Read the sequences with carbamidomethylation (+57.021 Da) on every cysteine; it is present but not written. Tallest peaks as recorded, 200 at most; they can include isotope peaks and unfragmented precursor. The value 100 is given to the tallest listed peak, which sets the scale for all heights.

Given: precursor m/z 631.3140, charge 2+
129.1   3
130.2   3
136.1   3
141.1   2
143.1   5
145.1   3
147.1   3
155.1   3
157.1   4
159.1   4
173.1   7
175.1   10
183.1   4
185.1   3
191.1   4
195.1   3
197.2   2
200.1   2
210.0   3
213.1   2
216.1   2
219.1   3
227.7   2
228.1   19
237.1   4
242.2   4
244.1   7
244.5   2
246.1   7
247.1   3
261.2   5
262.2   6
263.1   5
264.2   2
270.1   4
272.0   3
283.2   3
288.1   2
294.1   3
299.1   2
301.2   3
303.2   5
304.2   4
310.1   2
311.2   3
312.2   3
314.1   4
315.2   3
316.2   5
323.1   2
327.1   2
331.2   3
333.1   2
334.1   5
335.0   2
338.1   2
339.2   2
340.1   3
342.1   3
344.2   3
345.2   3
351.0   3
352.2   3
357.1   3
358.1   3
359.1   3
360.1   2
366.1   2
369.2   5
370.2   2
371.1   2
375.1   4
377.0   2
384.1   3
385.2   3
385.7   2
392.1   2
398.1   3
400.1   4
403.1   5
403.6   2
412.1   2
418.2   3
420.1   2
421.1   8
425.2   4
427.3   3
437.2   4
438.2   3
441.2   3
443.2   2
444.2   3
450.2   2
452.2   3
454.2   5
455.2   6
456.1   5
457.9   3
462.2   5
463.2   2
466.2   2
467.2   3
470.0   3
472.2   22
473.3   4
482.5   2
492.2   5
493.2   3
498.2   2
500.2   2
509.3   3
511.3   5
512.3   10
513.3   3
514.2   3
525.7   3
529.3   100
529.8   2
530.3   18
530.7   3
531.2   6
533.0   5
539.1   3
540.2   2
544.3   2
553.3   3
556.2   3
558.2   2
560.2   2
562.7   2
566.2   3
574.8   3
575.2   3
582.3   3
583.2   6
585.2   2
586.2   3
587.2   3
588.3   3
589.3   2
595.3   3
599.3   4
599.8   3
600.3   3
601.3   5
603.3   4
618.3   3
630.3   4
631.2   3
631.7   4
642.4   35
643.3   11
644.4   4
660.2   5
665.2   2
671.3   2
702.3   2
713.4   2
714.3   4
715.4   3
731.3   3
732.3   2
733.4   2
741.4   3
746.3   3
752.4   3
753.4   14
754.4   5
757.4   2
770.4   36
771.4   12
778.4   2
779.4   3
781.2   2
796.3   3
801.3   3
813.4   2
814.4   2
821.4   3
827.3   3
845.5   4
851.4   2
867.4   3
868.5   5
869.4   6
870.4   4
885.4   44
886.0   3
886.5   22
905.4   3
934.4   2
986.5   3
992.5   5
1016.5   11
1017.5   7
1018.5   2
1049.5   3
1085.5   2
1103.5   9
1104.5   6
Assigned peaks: y1 175.1 | y2 262.2 | y4 472.2 | y5 529.3 | y6 642.4 | y7 770.4 | y8 885.4 | y9 1016.5 | y10 1103.5 | b2 159.1 | b3 246.1 | b5 492.2 | y5-NH3 512.3 | y7-NH3 753.4 | b2-H2O 141.1 | b3-H2O 228.1 | y4 iso1 473.3 | y5-NH3 iso1 513.3 | y6 iso1 643.3 | y7-NH3 iso1 754.4 | y7 iso1 771.4 | y9 iso1 1017.5 | y10 iso1 1104.5
Putative peptide: ASSMDQIGPLSR (99%)
Calculated mass: 1260.6132 Da; Precursor error: +0.2 ppm; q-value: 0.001; Species: Trichodesmium erythraeum; Specificity: one end was not made by the enzyme; Residues whose order the peaks leave open: A1-S2, P9-L10

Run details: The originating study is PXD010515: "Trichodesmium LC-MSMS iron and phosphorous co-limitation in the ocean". Species sampled: Trichodesmium erythraeum IMS101. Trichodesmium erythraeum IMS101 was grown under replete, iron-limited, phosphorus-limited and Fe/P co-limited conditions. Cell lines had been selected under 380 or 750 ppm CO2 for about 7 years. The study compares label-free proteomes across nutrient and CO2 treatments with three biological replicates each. Recorded for this sample: strain: IMS101. Digestion of the proteins employed trypsin. Instrument used: Orbitrap Fusion. The fragment scans are low resolution (about ±0.5 m/z).